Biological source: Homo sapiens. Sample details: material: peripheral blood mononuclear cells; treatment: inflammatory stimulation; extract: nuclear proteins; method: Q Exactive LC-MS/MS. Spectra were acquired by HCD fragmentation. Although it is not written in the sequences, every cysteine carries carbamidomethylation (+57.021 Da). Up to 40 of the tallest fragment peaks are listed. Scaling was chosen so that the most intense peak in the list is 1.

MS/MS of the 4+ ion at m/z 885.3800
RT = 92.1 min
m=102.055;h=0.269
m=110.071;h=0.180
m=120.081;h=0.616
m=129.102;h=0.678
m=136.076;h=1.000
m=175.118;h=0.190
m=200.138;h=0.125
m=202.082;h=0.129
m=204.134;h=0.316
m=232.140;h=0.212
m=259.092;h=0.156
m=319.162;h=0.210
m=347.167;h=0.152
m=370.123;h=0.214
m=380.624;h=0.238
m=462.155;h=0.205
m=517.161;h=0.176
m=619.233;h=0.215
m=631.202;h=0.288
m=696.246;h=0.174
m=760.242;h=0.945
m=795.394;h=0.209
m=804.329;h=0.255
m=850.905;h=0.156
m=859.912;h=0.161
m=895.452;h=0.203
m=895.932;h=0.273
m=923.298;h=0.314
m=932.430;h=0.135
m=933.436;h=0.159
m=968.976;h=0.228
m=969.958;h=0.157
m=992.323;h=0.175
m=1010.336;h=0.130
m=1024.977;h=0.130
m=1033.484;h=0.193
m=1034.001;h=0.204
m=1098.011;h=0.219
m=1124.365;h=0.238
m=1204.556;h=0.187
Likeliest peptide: TMEDM[Oxidation]NEYSNIEEFAEGSKINASKNQQDDGK
Confidence: toss-up, 50%
Other candidates: TM[Oxidation]EDMNEYSNIEEFAEGSKINASKNQQDDGK (toss-up, 40%)
The site of the modification is ambiguous.
From protein: Heterogeneous nuclear ribonucleoprotein D-like (HNRNPDL, O14979)
Organism: Homo sapiens
Neutral mass: 3537.491 Da
Ions assigned, taking the likeliest candidate:
m=102.055;h=0.269 (E immonium)
m=110.071;h=0.180 (?)
m=120.081;h=0.616 (F immonium)
m=129.102;h=0.678 (y1-H2O)
m=136.076;h=1.000 (Y immonium)
m=175.118;h=0.190 (?)
m=200.138;h=0.125 (?)
m=202.082;h=0.129 (?)
m=204.134;h=0.316 (y2)
m=232.140;h=0.212 (?)
m=259.092;h=0.156 (?)
m=319.162;h=0.210 (y3)
m=347.167;h=0.152 (?)
m=370.123;h=0.214 (?)
m=380.624;h=0.238 (?)
m=462.155;h=0.205 (?)
m=517.161;h=0.176 (?)
m=619.233;h=0.215 (?)
m=631.202;h=0.288 (?)
m=696.246;h=0.174 (?)
m=760.242;h=0.945 (?)
m=795.394;h=0.209 (y15(2+))
m=804.329;h=0.255 (?)
m=850.905;h=0.156 (y16-H2O(2+))
m=859.912;h=0.161 (y16(2+))
m=895.452;h=0.203 (y17(2+))
m=895.932;h=0.273 (?)
m=923.298;h=0.314 (?)
m=932.430;h=0.135 (y8)
m=933.436;h=0.159 (y8+i)
m=968.976;h=0.228 (y18(2+))
m=969.958;h=0.157 (?)
m=992.323;h=0.175 (?)
m=1010.336;h=0.130 (?)
m=1024.977;h=0.130 (y19-NH3(2+))
m=1033.484;h=0.193 (y19(2+))
m=1034.001;h=0.204 (?)
m=1098.011;h=0.219 (y20(2+))
m=1124.365;h=0.238 (?)
m=1204.556;h=0.187 (y11)